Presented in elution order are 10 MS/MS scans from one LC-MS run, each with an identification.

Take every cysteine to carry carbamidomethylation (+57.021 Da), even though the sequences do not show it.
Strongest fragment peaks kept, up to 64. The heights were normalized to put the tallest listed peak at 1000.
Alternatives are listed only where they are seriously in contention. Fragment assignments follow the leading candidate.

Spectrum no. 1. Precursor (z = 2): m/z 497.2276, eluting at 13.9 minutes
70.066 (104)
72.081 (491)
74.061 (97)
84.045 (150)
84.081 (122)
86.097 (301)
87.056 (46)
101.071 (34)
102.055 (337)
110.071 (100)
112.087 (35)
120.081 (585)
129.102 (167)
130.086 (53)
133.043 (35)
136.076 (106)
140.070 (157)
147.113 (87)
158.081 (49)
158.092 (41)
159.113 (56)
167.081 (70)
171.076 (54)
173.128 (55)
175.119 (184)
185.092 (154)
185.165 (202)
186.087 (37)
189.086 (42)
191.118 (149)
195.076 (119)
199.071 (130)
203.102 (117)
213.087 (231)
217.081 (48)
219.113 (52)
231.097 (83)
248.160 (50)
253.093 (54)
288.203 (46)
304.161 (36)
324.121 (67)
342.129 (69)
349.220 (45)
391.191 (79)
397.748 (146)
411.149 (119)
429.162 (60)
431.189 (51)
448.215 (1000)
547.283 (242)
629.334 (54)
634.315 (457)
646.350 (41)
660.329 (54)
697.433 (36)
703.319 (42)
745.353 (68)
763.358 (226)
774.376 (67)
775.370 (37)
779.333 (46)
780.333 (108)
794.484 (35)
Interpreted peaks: 448.215 is y4, 72.081 is imm V, 634.315 is y6, 102.055 is a1, 547.283 is y5, 213.087 is b2-18, 763.358 is y7, 175.119 is y1, 84.045 is imm E-18, 199.071 is internal ES-18, 203.102 is a2, 74.061 is imm T, 231.097 is b2, 391.191 is y3, 342.129 is b3-18, 745.353 is y7-18, 429.162 is b4-18, 431.189 is y4-17, 217.081 is internal ES, 189.086 is internal ES-28, 158.092 is y1-17, 304.161 is y2, 112.087 is imm R-17
Suggested sequence: ETESVGSER [secure]
Explained intensity: 52% | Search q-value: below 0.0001 | Neutral mass: 992.441 Da

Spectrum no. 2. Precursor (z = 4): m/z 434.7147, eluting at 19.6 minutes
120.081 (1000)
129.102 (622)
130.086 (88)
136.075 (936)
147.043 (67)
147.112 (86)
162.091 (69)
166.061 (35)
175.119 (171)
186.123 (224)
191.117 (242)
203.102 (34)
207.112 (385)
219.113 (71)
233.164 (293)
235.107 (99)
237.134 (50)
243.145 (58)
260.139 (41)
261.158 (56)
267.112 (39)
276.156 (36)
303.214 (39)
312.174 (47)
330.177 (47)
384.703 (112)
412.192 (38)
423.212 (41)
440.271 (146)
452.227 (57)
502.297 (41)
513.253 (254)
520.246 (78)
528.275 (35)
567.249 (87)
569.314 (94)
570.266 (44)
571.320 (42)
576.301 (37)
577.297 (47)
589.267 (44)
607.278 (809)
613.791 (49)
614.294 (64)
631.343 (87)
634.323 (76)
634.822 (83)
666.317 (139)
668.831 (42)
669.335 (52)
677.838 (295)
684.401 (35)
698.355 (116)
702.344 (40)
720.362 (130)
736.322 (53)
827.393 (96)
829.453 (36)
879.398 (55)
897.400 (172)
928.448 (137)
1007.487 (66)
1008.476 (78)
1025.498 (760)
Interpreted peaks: 120.081 is imm F, 136.075 is imm Y, 1025.498 is y8, 129.102 is y1-18, 207.112 is a2, 677.838 is y12^2+, 513.253 is y8^2+, 191.117 is internal AF-28, 186.123 is internal GK, 440.271 is y3, 928.448 is y7, 698.355 is y5, 235.107 is b2, 827.393 is y6, 569.314 is y4, 130.086 is y1-17, 147.112 is y1, 634.822 is y11^2+ isotope, 1008.476 is y8-17, 634.323 is y11^2+, 219.113 is internal AF, 1007.487 is y8-18, 243.145 is internal GGK, 452.227 is y12^3+, 669.335 is y12-18^2+ isotope, 330.177 is internal SGGK, 577.297 is y9^2+, 668.831 is y12-18^2+, 423.212 is y11^3+, 303.214 is y2, 276.156 is y4-18^2+
Suggested sequence: YAFSGGKPTEEEHRK [secure]
Explained intensity: 67% | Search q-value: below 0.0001 | Neutral mass: 1734.830 Da

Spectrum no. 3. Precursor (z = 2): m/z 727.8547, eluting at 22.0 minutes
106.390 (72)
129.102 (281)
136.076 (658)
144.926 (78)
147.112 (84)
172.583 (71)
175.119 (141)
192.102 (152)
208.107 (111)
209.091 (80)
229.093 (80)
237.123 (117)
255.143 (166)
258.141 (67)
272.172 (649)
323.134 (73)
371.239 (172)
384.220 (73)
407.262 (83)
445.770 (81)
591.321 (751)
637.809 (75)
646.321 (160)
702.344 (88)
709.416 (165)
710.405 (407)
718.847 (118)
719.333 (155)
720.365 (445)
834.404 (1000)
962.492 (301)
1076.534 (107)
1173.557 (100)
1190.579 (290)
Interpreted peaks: 834.404 is y7, 591.321 is y5, 136.076 is imm Y, 272.172 is y2, 720.365 is y6, 962.492 is y8, 1190.579 is y10, 371.239 is y3, 255.143 is y2-17, 646.321 is y11^2+, 719.333 is parent-17^2+, 175.119 is y1, 718.847 is parent-18^2+, 237.123 is a2, 1076.534 is y9, 1173.557 is y10-17, 702.344 is y6-18, 229.093 is internal NN, 637.809 is y11-17^2+
Suggested sequence: YTNNKNEGYVPR [secure]
Explained intensity: 75% | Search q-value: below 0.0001 | Neutral mass: 1453.695 Da

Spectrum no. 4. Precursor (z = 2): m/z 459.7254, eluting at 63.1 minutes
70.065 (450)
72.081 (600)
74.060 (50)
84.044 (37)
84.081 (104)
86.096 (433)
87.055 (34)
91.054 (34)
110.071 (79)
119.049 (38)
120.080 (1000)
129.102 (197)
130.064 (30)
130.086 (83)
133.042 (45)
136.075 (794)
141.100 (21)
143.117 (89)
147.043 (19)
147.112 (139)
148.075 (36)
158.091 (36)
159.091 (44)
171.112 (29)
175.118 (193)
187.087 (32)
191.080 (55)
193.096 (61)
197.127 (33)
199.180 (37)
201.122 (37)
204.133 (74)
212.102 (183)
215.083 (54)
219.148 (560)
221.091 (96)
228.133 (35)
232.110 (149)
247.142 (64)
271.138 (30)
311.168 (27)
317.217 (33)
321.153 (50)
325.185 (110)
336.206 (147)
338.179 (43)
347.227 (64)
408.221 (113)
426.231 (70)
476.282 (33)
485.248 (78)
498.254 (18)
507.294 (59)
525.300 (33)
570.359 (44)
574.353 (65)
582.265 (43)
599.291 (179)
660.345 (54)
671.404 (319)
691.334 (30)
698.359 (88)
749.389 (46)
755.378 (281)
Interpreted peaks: 120.080 is imm F, 136.075 is imm Y, 72.081 is imm V, 755.378 is y6, 175.118 is y1, 599.291 is y4, 221.091 is b2, 698.359 is y5, 485.248 is y3, 193.096 is a2, 321.153 is y2-17, 582.265 is y4-17, 338.179 is y2, 158.091 is y1-17, 87.055 is imm N, 271.138 is internal GVN
Suggested sequence: YGVNFYR [secure]
Explained intensity: 44% | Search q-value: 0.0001 | Neutral mass: 917.436 Da

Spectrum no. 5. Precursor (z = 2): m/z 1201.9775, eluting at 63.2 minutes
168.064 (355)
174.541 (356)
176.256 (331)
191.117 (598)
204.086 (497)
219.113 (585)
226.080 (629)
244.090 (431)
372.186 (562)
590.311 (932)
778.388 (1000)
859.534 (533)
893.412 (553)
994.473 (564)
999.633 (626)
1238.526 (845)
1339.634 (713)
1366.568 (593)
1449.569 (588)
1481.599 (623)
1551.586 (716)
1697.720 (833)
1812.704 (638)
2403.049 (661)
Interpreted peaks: 778.388 is y7, 590.311 is y5, 1238.526 is y11, 1697.720 is y15, 1812.704 is y16, 226.080 is internal EN-18, 1481.599 is y13, 191.117 is a2, 1366.568 is y12, 219.113 is b2, 994.473 is y9, 372.186 is y3-18, 893.412 is y8, 244.090 is internal EN
Suggested sequence: AFENEDSEDQDETDSTSIQDK [probable]
Explained intensity: 64% | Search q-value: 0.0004 | Neutral mass: 2401.940 Da

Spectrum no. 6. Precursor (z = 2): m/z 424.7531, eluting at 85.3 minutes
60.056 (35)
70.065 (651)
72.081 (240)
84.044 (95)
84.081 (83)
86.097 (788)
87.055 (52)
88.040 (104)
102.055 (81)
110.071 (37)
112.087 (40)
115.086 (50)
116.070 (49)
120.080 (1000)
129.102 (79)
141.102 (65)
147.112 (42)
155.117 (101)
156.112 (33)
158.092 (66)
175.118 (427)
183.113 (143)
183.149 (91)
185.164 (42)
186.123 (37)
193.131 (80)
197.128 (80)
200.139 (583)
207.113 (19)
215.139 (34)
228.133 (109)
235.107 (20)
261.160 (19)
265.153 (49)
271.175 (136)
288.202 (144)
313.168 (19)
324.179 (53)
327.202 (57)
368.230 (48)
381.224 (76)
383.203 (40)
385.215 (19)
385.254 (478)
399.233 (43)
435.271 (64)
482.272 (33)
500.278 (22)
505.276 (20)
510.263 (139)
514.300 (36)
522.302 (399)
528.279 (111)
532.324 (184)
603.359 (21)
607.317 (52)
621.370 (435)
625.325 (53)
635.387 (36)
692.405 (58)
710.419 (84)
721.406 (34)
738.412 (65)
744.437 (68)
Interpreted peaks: 120.080 is imm F, 86.097 is imm L/I, 200.139 is a2, 621.370 is y5, 175.118 is y1, 522.302 is y4, 72.081 is imm V, 288.202 is y2, 271.175 is y2-17, 228.133 is b2, 158.092 is y1-17, 435.271 is y3, 327.202 is b3, 87.055 is a1, 112.087 is imm R-17, 603.359 is y5-18, 505.276 is y4-17, 235.107 is internal SF, 207.113 is internal SF-28, 261.160 is internal FL
Suggested sequence: NLVSFLR [secure]
Explained intensity: 55% | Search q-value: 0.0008 | Neutral mass: 847.492 Da
Probable second peptide in the scan: ELREPLFPLR, charge 3, m/z 423.92; its peaks: 385.254 is y3, 399.233 is b3, 528.279 is b4, 532.324 is y4, 625.325 is b5, 738.412 is b6

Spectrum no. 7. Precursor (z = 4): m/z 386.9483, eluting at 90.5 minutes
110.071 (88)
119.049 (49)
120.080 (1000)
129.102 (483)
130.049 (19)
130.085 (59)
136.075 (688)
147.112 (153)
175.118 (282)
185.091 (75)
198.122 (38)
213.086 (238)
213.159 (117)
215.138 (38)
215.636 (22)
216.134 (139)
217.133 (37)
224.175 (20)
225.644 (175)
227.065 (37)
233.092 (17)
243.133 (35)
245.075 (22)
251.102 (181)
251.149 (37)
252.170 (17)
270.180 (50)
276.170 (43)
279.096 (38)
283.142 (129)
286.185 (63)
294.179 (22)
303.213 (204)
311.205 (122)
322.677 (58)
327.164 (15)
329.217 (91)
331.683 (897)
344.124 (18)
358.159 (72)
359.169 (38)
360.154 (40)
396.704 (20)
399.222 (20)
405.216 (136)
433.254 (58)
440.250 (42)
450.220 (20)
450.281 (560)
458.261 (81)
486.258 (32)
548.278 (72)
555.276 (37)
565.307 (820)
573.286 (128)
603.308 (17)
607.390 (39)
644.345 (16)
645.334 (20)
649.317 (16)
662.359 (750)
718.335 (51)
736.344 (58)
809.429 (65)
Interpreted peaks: 120.080 is imm F, 331.683 is y5^2+, 565.307 is y4, 662.359 is y5, 136.075 is imm Y, 450.281 is y3, 175.118 is y1, 213.086 is internal PD, 303.213 is y2, 251.102 is internal DY-28, 225.644 is y3^2+, 216.134 is b2, 405.216 is y6^2+, 573.286 is b5, 311.205 is b3-18, 329.217 is b3, 458.261 is b4, 185.091 is internal PD-28, 548.278 is y4-17, 358.159 is internal LED, 809.429 is y6, 286.185 is y2-17, 433.254 is y3-17, 322.677 is y5-18^2+, 736.344 is b6, 718.335 is b6-18, 276.170 is internal FK, 440.250 is b4-18, 360.154 is internal FPD, 198.122 is b2-18, 215.138 is internal LE-28, 279.096 is internal DY, 555.276 is b5-18, 217.133 is y3-17^2+, 227.065 is internal ED-18, 243.133 is internal LE, 486.258 is internal KLED, 245.075 is internal ED, 396.704 is y6-17^2+, 645.334 is y5-17, 644.345 is y5-18
Suggested sequence: SKLEDYFPDFKR [secure]
Explained intensity: 84% | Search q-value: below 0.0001 | Neutral mass: 1543.764 Da

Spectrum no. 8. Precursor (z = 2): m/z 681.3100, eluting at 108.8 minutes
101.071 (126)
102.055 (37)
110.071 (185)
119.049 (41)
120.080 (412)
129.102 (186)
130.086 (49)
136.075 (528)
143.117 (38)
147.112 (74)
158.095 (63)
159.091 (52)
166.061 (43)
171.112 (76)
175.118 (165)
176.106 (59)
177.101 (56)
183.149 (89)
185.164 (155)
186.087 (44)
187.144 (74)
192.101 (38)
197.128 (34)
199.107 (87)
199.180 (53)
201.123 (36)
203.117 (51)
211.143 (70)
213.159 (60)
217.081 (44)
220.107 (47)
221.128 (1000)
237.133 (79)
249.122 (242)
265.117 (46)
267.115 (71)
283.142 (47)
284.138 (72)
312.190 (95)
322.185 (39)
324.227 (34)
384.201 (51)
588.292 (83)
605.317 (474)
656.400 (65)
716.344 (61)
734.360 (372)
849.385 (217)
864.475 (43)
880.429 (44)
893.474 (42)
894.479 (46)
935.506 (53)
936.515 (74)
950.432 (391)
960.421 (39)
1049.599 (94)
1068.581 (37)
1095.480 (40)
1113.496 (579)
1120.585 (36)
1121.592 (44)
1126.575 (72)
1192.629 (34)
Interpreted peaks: 221.128 is a2, 1113.496 is y8, 136.075 is imm Y, 605.317 is y4, 120.080 is imm F, 950.432 is y7, 734.360 is y5, 249.122 is b2, 849.385 is y6, 175.118 is y1, 588.292 is y4-17, 284.138 is internal PW, 716.344 is y5-18, 159.091 is imm W, 265.117 is internal YT, 217.081 is internal TD, 1095.480 is y8-18, 322.185 is y2, 102.055 is imm E
Suggested sequence: TFYTDEPWFR [secure]
Explained intensity: 62% | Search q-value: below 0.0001 | Neutral mass: 1360.605 Da

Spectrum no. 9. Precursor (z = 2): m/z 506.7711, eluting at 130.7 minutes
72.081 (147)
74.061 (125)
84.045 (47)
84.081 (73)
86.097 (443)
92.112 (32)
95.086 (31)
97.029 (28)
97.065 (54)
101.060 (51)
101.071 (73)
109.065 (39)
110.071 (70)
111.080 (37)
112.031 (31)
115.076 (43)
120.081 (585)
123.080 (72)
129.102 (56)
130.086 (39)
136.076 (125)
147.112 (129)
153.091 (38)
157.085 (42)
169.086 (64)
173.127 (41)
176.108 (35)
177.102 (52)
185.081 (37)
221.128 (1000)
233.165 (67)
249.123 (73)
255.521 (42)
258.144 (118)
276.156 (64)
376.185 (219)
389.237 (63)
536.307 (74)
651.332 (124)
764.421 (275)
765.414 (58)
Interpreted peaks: 221.128 is a2, 120.081 is imm F, 86.097 is imm L/I, 764.421 is y6, 376.185 is internal FLD, 147.112 is y1, 74.061 is a1, 651.332 is y5, 258.144 is y2-18, 536.307 is y4, 84.081 is imm K-17, 249.123 is b2, 276.156 is y2, 389.237 is y3, 129.102 is y1-18, 84.045 is imm E-18, 130.086 is y1-17
Suggested sequence: TFLDFLEK [secure]
Explained intensity: 73% | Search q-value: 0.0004 | Neutral mass: 1011.528 Da

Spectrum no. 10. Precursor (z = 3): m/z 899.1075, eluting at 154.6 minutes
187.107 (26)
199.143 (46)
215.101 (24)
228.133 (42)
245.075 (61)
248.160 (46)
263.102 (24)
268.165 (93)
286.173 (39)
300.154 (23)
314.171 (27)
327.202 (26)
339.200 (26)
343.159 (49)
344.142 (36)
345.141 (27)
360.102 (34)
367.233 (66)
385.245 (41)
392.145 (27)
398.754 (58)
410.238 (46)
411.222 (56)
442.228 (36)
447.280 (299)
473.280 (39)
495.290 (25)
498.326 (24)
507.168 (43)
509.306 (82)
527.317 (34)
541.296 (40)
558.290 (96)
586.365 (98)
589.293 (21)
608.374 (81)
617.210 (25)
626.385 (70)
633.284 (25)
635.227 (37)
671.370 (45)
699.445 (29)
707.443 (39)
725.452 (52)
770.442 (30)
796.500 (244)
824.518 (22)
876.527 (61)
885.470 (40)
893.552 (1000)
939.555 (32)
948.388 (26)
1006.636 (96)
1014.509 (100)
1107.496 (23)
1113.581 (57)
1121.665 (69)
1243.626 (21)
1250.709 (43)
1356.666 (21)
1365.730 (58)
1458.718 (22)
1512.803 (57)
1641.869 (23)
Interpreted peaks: 1014.509 is y8, 558.290 is y4, 1113.581 is y9, 411.222 is y3, 248.160 is y2, 671.370 is y5, 885.470 is y7, 770.442 is y6, 633.284 is b6, 1107.496 is b10-18, 300.154 is b3, 1356.666 is y11
Suggested sequence: LADEFGIDTYLTNEVEDVIFYTK [probable]
Explained intensity: 13% | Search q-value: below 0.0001 | Neutral mass: 2694.301 Da

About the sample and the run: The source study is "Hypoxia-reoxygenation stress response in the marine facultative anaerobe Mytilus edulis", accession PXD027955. Sampled organism(s): Mytilus edulis. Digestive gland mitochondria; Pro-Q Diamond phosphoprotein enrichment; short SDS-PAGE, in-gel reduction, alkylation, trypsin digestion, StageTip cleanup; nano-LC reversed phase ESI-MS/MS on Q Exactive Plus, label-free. Experimental condition: material: digestive gland mitochondria; extract: phosphoprotein enrichment; treatment: normoxic control. Digestion protease: trypsin.